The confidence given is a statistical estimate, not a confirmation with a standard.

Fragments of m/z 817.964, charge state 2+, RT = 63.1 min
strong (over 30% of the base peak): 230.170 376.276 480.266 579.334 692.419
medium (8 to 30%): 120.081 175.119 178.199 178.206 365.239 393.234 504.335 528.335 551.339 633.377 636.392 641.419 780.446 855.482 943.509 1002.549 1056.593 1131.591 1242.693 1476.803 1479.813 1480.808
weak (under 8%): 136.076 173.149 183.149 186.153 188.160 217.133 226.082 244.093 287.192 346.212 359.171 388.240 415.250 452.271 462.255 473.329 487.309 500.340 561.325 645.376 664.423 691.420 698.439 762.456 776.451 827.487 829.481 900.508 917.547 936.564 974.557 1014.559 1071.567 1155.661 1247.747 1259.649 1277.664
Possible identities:
- (+229.16)-YSVLYFEQK(+229.16) 0.99
Mods: a TMT 6/10/11-plex tag on the N-terminus and a TMT 6/10/11-plex tag on K9
Elemental formula: C73[13C]8H121N13[15N]2O20
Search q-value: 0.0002
Measured neutral mass: 1633.913 Da
Order taken from the database: none
Assignments: 230.17: intact tag, 480.27: b2, 692.42: b4, 376.28: y1, 579.33: b3, 855.48: b5, 943.51: y5, 780.45: y4, 393.23: b1, 633.38: y3, 551.34: a3, 504.34: y2, 1056.59: y6, 1131.59: b7, 1242.69: y8, 1002.55: b6, 120.08: Imm-F, 365.24: a1, 452.27: a2, 136.08: Imm-Y, 1155.66: y7, 561.33: b3-H2O, 664.42: a4, 487.31: y2-NH3, 827.49: a5, 462.26: b2-H2O, 974.56: a6, 1259.65: b8

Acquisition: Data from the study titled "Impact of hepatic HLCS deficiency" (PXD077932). Organism(s): Mus musculus. Sample conditions: run type: fraction series; material: liver; genotype: Hlcs floxed; time: 24 h fasted; tmt mix: eGFP-injected control and iCre-injected Hlcs liver knockout; fraction: 11. The sample was digested using trypsin. Spectra from Orbitrap Fusion Lumos, fragmentation method HCD.